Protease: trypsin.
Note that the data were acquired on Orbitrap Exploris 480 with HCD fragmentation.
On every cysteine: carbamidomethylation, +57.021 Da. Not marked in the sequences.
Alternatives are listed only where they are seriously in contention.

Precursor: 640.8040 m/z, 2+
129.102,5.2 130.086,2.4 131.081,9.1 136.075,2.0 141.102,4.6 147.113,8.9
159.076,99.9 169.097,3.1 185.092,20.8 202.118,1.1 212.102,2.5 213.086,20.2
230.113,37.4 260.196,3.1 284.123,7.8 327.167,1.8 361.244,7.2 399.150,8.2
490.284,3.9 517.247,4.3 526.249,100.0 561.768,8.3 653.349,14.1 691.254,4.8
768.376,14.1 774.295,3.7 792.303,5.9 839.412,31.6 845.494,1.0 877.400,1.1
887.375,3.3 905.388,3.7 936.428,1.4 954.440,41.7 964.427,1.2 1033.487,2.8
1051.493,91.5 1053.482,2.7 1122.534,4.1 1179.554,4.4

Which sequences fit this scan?
TGAPDADYETLK [confident, 99%]

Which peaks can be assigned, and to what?
y_1-H2O at 129.102; y_1-NH3 at 130.086; a_2 at 131.081; imm Y at 136.075; AP-CO internal at 141.102; y_1 at 147.113; b_2 at 159.076; AP internal at 169.097; PD-CO internal at 185.092; a_3 at 202.118; b_3-H2O at 212.102; PD internal at 213.086; b_3 at 230.113; y_2 at 260.196; APD internal at 284.123; b_4 at 327.167; y_3 at 361.244; PDAD internal at 399.150; y_4 at 490.284; y_9-H2O++ at 517.247; y_9++ at 526.249; y_10++ at 561.768; y_5 at 653.349; PDADYE internal at 691.254; y_6 at 768.376; y_7 at 839.412; y_8-H2O at 936.428; y_8 at 954.440; y_9-H2O at 1033.487; y_9 at 1051.493; y_10 at 1122.534; y_11 at 1179.554

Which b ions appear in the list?
b2, b3 and b4.

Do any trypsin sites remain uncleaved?
No site was missed.

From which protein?
Carboxymuconolactone decarboxylase-like domain-containing protein (RL0579, Q1MLT1, Rhizobium johnstonii), residues 101 to 112 (other genes whose proteins hold it: 11).

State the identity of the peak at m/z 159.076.
The ion observed at m/z 159.076 is b_2. It represents the first 2 residues (TG), charge 1+.